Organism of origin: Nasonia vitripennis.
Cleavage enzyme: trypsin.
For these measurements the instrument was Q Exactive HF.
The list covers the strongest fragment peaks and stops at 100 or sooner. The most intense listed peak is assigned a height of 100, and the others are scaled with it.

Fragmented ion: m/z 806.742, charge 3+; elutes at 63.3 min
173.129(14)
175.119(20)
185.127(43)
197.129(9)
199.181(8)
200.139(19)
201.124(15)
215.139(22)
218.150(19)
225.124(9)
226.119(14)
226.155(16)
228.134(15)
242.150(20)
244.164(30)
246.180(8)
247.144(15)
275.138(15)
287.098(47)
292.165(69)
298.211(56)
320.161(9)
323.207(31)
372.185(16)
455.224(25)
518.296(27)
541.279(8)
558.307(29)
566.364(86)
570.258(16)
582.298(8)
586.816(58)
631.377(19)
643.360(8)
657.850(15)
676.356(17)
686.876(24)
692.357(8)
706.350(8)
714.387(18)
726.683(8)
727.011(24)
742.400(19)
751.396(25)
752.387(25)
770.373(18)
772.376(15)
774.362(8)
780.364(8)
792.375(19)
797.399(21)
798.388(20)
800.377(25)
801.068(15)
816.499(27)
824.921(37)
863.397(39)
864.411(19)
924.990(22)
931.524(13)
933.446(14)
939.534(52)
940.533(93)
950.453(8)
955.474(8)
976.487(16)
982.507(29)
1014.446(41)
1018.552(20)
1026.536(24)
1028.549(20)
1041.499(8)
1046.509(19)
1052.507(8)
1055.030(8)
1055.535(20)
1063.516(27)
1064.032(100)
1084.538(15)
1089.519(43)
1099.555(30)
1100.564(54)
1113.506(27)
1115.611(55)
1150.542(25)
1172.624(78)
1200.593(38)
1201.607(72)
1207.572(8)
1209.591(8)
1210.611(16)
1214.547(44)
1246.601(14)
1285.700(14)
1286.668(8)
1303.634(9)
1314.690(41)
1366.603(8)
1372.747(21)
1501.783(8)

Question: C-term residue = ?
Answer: K, that is, lysine.

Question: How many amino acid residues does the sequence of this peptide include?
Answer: Length: 23 residues.

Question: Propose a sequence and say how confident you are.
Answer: YKYDSLFESLGPSDGKITGAAAK (0.99)

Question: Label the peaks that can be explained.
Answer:
200.139,y2-H2O
201.124,y2-NH3
218.150,y2
275.138,b2-NH3
292.165,b2
455.224,b3
518.296,y6
558.307,y12^2+
570.258,b4
586.816,y13^2+
631.377,y7
643.360,y14^2+
686.876,y15^2+
742.400,y16-H2O^2+
751.396,y16^2+
752.387,y22^3+
770.373,b6
801.068,parent-NH3^3+
816.499,y9
824.921,y17^2+
924.990,y19^2+
931.524,y10
982.507,y20^2+
1018.552,y11
1055.030,y21-H2O^2+
1055.535,y21-NH3^2+
1064.032,y21^2+
1115.611,y12
1172.624,y13
1246.601,b10
1285.700,y14
1303.634,b11
1372.747,y15
1501.783,y16